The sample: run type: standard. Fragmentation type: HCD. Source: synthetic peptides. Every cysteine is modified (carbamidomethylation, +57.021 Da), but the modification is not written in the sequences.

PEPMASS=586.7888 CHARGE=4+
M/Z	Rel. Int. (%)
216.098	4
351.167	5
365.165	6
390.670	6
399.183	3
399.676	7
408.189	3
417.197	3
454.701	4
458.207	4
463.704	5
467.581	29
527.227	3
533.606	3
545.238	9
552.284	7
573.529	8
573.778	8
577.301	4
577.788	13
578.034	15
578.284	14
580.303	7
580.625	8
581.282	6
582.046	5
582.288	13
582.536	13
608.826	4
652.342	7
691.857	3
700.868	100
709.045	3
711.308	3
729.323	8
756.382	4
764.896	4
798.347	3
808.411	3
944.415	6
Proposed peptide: PTVCSPSSQPSLGSSTKFPSHR
Probability: 0.90
Monoisotopic mass: 2343.1277 Da; Error: -0.7 ppm; Explained intensity: 63%
Identified fragments:
* 552.284 = y10++
* 608.826 = y11++
* 652.342 = y12++
* 700.868 = y13++
* 467.581 = y13+++
* 764.896 = y14++
* 808.411 = y15++
* 458.207 = b4
* 545.238 = b5
* 729.323 = b7
* 944.415 = b9
* 691.857 = y13-H2O++
* 756.382 = y14-NH3++
* 527.227 = b5-H2O
* 711.308 = b7-H2O
* 798.347 = b8-H2O
* 582.288 = p-H2O++++
* 582.536 = p-NH3++++
* 216.098 = SQ internal